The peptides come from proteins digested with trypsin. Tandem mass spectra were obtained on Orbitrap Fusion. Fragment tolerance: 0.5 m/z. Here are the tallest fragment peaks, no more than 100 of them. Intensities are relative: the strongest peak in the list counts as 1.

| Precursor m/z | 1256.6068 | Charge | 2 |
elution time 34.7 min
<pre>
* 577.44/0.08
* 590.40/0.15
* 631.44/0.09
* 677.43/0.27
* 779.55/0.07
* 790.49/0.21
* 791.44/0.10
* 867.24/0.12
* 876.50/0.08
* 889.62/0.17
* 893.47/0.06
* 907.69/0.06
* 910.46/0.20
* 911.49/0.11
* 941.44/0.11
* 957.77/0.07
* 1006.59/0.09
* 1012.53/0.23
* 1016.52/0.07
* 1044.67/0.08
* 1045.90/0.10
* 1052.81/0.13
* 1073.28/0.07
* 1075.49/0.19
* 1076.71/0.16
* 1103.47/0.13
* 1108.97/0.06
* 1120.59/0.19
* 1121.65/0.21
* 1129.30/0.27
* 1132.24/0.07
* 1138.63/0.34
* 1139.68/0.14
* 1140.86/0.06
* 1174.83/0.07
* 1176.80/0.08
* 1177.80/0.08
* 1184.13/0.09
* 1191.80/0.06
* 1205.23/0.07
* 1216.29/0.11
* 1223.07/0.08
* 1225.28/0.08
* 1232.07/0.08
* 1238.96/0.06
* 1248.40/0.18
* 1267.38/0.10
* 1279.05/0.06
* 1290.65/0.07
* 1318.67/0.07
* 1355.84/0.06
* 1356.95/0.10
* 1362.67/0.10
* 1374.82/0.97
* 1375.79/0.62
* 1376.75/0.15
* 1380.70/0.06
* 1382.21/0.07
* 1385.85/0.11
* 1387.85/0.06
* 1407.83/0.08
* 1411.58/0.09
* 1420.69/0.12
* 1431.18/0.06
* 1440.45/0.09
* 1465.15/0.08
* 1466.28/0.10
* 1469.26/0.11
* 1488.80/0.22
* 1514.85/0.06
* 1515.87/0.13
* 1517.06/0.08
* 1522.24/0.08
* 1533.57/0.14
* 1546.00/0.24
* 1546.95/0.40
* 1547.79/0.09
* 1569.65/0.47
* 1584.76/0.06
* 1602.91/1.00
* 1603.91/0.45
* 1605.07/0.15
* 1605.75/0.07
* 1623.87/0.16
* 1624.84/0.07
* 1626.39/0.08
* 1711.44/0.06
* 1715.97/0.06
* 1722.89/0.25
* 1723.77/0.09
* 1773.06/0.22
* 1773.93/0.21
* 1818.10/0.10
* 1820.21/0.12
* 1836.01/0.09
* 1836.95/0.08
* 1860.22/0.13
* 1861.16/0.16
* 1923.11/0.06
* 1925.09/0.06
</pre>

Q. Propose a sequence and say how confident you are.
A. TC[Carbamidomethyl]EVYSGIGGNPTTGEVLSGLAAMK
Posterior probability: 99%

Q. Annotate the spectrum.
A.
y6 590.40
y7 677.43
y8 790.49
y9 889.62
y12 1176.80
y14 1374.82
y15 1488.80
y16 1546.00
y17 1602.91
y18 1715.97
y19 1773.06
b8 910.46
b11 1138.63
b16 1623.87
b17 1722.89
b18 1836.01
b19 1923.11
b8-NH3 893.47
b10-H2O 1006.59
b11-H2O 1120.59
b13-H2O 1318.67
b14-NH3 1420.69
b16-H2O 1605.75
y8 iso1 791.44
b8 iso1 911.49
b11 iso1 1139.68
y14 iso1 1375.79
y17 iso1 1603.91
b16 iso1 1624.84
b17 iso1 1723.77
y19 iso1 1773.93
b18 iso1 1836.95